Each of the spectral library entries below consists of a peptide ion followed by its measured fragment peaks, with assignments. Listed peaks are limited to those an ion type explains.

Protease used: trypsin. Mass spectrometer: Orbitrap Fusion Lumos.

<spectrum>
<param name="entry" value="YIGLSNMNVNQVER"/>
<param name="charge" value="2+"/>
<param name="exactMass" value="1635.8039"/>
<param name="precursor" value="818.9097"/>
<mz_values>143.1181 158.0927 171.1130 175.1192 201.1236 202.0821 243.1086 246.0912 249.1599 258.1454 277.1553 304.1625 334.1768 342.1777 403.2297 514.2625 531.2885 628.3055 645.3315 744.4004 841.4146 858.4410 989.4834 1086.5027 1103.5327 1172.5471 1173.5383 1190.5590 1303.6399 1342.6489 1343.6400 1360.6632</mz_values>
<intensity_values>0.05 0.02 0.05 0.23 0.03 0.04 0.04 0.03 0.62 0.03 0.22 0.07 0.32 0.03 0.06 0.03 0.07 0.08 0.29 0.21 0.08 0.48 0.29 0.05 0.37 0.04 0.10 0.93 0.11 0.04 0.15 1.00</intensity_values>
<annotation>"internal IG-CO" "y1-NH3" "internal IG" "y1" "internal LS" "internal SN" "internal NQ" "internal NM" "a2" "internal GLS" "b2" "y2" "b3" "internal VNQ" "y3" "y4-NH3" "y4" "y5-NH3" "y5" "y6" "y7-NH3" "y7" "y8" "y9-NH3" "y9" "y10-H2O" "y10-NH3" "y10" "y11" "y12-H2O" "y12-NH3" "y12"</annotation>
</spectrum>
Conf.: very high, 99%

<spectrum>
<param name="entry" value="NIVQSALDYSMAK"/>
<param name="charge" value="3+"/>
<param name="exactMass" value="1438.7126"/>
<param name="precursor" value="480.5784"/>
<mz_values>130.0864 136.0755 147.1127 200.1388 201.1223 218.1493 219.0787 228.1335 229.1175 251.1023 279.0975 297.1559 300.1452 315.1661 327.2034 348.1189 349.1884 366.1300 436.2226 524.2813 542.2916 599.2834 714.3124 827.3927 985.4702</mz_values>
<intensity_values>0.10 0.32 0.27 0.81 0.09 0.30 0.16 0.66 0.12 0.25 0.14 0.16 0.06 0.14 0.24 0.10 0.18 0.18 0.54 0.13 0.18 0.61 1.00 0.32 0.14</intensity_values>
<annotation>"y1-NH3" "imm. Y" "y1" "a2" "y2-NH3" "y2" "internal SM" "b2" "internal LD" "internal YS" "internal DY" "internal VQS-H2O" "y5^2" "internal VQS" "b3" "internal DYS-H2O" "y3" "internal DYS" "y4" "b5-H2O" "b5" "y5" "y6" "y7" "y9"</annotation>
</spectrum>
Conf.: very high, 99%

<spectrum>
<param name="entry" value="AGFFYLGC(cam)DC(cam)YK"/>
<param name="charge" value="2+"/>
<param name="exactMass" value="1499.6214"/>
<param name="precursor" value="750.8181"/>
<mz_values>129.1026 130.0862 133.0429 136.0761 147.1131 276.1348 310.1770 331.1432 333.0870 352.1652 395.2079 423.2041 436.0956 446.1718 458.1926 470.2074 493.1183 515.2333 585.2355 745.2656 802.2848 915.3702 1078.4321 1225.5103</mz_values>
<intensity_values>0.05 0.03 0.03 0.15 0.08 0.30 0.12 0.02 0.09 0.06 0.09 0.04 0.06 0.06 0.06 0.32 0.07 0.03 0.18 0.17 1.00 0.72 0.55 0.19</intensity_values>
<annotation>"y1-H2O" "y1-NH3" "imm. C(cam)" "imm. Y" "y1" "b3" "y2" "internal LGC(cam)" "internal GC(cam)D" "internal GFF" "a4" "b4" "internal C(cam)DC(cam)" "internal LGC(cam)D" "y7^2" "y3" "internal GC(cam)DC(cam)" "internal GFFY" "y4" "y5" "y6" "y7" "y8" "y9"</annotation>
</spectrum>
Conf.: very high, 99%

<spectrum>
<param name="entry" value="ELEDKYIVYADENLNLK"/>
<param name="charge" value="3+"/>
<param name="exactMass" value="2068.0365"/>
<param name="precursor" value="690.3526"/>
<mz_values>215.1382 244.1643 357.2127 374.2386 601.3690 615.2980 760.3491 778.3584 845.4298 873.4321 891.4375 898.4579 916.4655 972.5016 990.5055 1079.5312</mz_values>
<intensity_values>0.45 0.32 0.19 0.18 0.15 0.23 0.72 0.58 1.00 0.49 0.44 0.22 0.97 0.18 0.27 0.47</intensity_values>
<annotation>"a2" "y4^2" "y3-NH3" "y3" "y5" "b5" "b6-H2O" "b6" "y7" "b7-H2O" "b7" "y8-H2O" "y8" "b8-H2O" "b8" "y9"</annotation>
</spectrum>
Conf.: very high, 99%